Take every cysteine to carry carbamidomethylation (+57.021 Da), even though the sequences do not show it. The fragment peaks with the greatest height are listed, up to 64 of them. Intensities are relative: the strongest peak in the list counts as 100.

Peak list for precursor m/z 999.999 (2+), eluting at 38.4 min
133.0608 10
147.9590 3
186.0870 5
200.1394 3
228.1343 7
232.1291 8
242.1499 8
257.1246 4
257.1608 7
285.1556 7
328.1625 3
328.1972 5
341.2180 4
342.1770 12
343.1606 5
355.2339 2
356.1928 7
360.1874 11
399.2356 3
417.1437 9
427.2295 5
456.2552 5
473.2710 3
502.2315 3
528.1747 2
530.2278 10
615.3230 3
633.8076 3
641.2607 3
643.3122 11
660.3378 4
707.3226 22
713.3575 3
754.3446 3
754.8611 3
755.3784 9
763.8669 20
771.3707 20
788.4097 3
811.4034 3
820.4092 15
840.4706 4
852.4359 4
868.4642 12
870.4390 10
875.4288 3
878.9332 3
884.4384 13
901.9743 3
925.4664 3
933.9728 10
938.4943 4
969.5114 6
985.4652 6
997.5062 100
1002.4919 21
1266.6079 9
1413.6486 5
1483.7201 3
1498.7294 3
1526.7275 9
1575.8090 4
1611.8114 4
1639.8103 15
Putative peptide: GGAVAADGRIEPGDM[+15.9949]LLQVN
Probability correct: 99%
Mods: oxidation on M15; Elemental formula: C83H139N25O30S; Calculated mass: 1997.9840 Da; Share of listed intensity explained: 86%; Cleavages seen: 13 of 19; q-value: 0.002; Precursor neutral mass: 1997.983 Da; Cleavage: one end was not made by the enzyme
Peak assignments: y1+ 133.0608; b3+ 186.0870; int(QV-CO) 200.1394; int(QV) 228.1343; y2+ 232.1291; int(LQ) 242.1499; a4+ 257.1608; b4+ 285.1556; a5+ 328.1972; int(LQV) 341.2180; y3-H2O+ 342.1770; y3-NH3+ 343.1606; int(LLQ) 355.2339; b5+ 356.1928; y3+ 360.1874; a6+ 399.2356; int(PGDM[+15.9949]) 417.1437; b6+ 427.2295; int(GRIE) 456.2552; y4+ 473.2710; int(PGDM[+15.9949]L) 530.2278; b14++ 633.8076; int(PGDM[+15.9949]LL) 643.3122; b15++ 707.3226; b16-H2O++ 754.8611; b9+ 755.3784; b16++ 763.8669; b17-H2O++ 811.4034; b17++ 820.4092; a10+ 840.4706; b10+ 868.4642; b18-H2O++ 875.4288; b18++ 884.4384; b19-NH3++ 925.4664; b19++ 933.9728; y9-CH4SO+ 938.4943; a11+ 969.5114; y9-NH3+ 985.4652; b11+ 997.5062; y9+ 1002.4919; b14+ 1266.6079; b15+ 1413.6486; a16+ 1498.7294; b16+ 1526.7275; b17-CH4SO+ 1575.8090; a17+ 1611.8114; b17+ 1639.8103

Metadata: The sample was obtained from Homo sapiens. Sample conditions: strain: HEK293; material: immunoprecipitated FLAG-DVL3 gel band from cells; genotype: FLAG-DVL3 overexpression; extract: in-gel trypsin/chymotrypsin digest, unenriched; method: nanoLC-MS/MS DDA HCD, 65 min gradient. The protease used was trypsin. MS/MS fragmentation: HCD.